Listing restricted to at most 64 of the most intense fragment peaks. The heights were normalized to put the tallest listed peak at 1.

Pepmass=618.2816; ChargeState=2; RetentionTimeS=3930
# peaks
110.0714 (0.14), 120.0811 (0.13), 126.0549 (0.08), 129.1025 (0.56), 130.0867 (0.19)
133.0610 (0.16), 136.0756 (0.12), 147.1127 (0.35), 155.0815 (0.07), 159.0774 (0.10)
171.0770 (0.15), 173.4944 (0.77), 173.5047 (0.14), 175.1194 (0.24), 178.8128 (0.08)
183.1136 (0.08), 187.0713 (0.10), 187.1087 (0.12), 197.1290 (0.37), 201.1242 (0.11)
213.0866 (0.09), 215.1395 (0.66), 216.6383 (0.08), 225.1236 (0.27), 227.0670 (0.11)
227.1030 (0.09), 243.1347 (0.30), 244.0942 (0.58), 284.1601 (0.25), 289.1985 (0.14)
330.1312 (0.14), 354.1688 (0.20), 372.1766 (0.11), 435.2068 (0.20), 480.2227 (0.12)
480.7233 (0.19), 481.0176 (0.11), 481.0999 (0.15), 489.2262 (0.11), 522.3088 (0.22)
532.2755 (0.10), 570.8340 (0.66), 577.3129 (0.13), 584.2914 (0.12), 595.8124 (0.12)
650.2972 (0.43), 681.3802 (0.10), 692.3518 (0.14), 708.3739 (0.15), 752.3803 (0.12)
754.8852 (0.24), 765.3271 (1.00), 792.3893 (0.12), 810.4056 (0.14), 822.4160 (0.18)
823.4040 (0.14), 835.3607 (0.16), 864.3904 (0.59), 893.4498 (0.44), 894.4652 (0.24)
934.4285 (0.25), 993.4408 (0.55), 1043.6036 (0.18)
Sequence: ELEVDSQC[Carboxymethyl]VR
Conf.: high
Modified residues: carboxymethylation on C8
Chemical formula: C49H82N14O21S
Matched intensity: 31%
Bond coverage: 6 of 9
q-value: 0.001
From protein: Lysine-specific demethylase 9 (RSBN1, Q5VWQ0)
Protein's organism: Homo sapiens
Neutral mass: 1234.549 Da
Stretches of unproven order: E1-L2, S6-Q7, C8-V9
Peak assignments:
765.3271,y6
215.1395,a2
864.3904,y7
993.4408,y8
650.2972,y5
243.1347,b2
225.1236,b2-18
175.1194,y1
435.2068,y3
354.1688,b3-18
372.1766,b3

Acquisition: Taxonomy: Homo sapiens. The sample: material: immortalized podocytes, streptavidin pulldown; treatment: BioID bait Cdc42; genotype: wild type. For digestion, trypsin was used. The spectra were recorded on Orbitrap Fusion.